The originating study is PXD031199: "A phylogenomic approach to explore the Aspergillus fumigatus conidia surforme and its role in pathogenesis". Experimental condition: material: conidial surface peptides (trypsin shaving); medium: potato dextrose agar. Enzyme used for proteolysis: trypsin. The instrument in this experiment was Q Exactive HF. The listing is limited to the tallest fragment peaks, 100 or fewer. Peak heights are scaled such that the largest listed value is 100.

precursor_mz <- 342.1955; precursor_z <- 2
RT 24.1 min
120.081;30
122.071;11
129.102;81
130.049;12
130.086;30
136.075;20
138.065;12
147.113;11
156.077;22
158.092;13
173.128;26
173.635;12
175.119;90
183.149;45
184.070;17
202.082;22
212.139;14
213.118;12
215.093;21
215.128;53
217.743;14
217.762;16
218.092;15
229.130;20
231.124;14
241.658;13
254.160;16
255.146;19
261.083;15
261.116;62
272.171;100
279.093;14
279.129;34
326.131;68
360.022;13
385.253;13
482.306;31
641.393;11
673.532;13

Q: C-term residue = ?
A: Arginine, i.e. R.

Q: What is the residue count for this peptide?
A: Length: 7 residues.

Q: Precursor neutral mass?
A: 682.376 Da, from (m/z − 1.00728) × 2.

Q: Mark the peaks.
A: 158.092 -> y1-NH3, 175.119 -> y1, 184.070 -> b3-H2O, 202.082 -> b3, 241.658 -> y4++, 254.160 -> y2-H2O, 255.146 -> y2-NH3, 272.171 -> y2, 385.253 -> y3, 482.306 -> y4

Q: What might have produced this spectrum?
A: GGSPIPR (0.95)

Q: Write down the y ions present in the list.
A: y1, y2, y3 and y4.